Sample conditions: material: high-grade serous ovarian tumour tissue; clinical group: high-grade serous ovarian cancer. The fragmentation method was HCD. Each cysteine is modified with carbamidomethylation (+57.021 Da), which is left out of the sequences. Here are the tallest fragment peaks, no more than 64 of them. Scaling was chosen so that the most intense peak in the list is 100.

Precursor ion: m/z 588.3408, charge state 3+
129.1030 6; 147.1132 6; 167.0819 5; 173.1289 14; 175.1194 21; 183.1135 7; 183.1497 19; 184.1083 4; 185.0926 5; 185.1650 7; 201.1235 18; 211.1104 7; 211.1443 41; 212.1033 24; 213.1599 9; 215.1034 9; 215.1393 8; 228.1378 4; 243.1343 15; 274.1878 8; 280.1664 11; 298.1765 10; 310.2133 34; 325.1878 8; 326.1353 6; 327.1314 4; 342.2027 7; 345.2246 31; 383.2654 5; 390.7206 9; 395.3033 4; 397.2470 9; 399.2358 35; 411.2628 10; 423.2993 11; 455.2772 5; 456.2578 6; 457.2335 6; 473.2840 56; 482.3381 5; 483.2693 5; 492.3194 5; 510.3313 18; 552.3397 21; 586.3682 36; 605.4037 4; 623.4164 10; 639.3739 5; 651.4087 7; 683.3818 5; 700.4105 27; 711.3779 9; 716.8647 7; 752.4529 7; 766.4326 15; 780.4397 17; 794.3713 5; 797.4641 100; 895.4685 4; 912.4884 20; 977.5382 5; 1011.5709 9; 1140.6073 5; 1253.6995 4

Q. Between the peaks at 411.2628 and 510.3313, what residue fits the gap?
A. A gap of 99.0685 fits valine (V), residue mass 99.0684.

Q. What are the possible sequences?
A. LSPLVLEVDPNIQAVR [99%]

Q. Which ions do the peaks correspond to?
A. 167.0819 [internal-SP-18] | 173.1289 [a2] | 175.1194 [y1] | 183.1135 [b2-18] | 183.1497 [internal-PL-28] | 184.1083 [internal-PN-28] | 185.0926 [internal-SP] | 185.1650 [internal-LV-28] | 201.1235 [b2] | 211.1443 [internal-PL] | 212.1033 [internal-PN] | 213.1599 [internal-LV] | 215.1034 [internal-VD] | 215.1393 [internal-LE-28] | 243.1343 [internal-LE] | 274.1878 [y2] | 280.1664 [b3-18] | 298.1765 [b3] | 310.2133 [internal-PLV] | 325.1878 [internal-PNI] | 327.1314 [internal-DPN] | 342.2027 [internal-VLE] | 345.2246 [y3] | 383.2654 [a4] | 390.7206 [y7-17^2+] | 397.2470 [internal-SPLV] | 399.2358 [y7^2+] | 411.2628 [b4] | 423.2993 [internal-PLVL] | 456.2578 [y4-17] | 457.2335 [internal-LEVD] | 473.2840 [y4] | 482.3381 [a5] | 492.3194 [b5-18] | 510.3313 [b5] | 552.3397 [internal-PLVLE] | 586.3682 [y5] | 605.4037 [b6-18] | 623.4164 [b6] | 651.4087 [internal-PLVLEV] | 683.3818 [y6-17] | 700.4105 [y6] | 752.4529 [b7] | 780.4397 [y7-17] | 797.4641 [y7] | 895.4685 [y8-17] | 912.4884 [y8] | 1140.6073 [y10]

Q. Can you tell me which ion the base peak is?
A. m/z 797.4641 is labelled y7, which refers to the last 7 residues (PNIQAVR), charge 1+.

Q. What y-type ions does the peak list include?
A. y1, y2, y3, y4, y5, y6, y7, y8 and y10.